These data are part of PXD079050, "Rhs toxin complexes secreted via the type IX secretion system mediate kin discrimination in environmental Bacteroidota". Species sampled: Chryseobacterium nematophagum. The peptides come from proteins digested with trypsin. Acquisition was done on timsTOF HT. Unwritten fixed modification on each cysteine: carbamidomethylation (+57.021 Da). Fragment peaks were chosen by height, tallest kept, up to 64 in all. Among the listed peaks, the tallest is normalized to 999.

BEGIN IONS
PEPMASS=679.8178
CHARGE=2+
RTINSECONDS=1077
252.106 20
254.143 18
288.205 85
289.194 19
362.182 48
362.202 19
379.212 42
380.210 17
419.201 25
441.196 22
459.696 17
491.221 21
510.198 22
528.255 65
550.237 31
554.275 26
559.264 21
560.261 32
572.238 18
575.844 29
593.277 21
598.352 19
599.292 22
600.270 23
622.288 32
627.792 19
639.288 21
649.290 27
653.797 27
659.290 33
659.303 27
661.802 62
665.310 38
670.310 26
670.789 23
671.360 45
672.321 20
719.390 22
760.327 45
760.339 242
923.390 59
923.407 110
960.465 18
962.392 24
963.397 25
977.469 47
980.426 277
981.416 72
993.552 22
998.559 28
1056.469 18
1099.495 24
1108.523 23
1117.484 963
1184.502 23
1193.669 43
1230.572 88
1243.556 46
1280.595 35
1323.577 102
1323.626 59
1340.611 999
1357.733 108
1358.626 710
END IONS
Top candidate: QLHGYTMHSER (99%)
PTMs: none | Precursor mass error: +1.0 ppm | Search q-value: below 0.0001 | Precursor neutral mass: 1357.621 Da | Order not fixed by the main ion series: H8-E10
Peak assignments:
528.255	y4
659.290	y5
760.339	y6
923.407	y7
980.426	y8
1117.484	y9
1230.572	y10
379.212	b3
599.292	b5
1184.502	b10
963.397	y8-NH3
1099.495	y9-H2O
550.237	y9-H2O++
362.182	b3-NH3
419.201	b4-NH3
1358.626	prec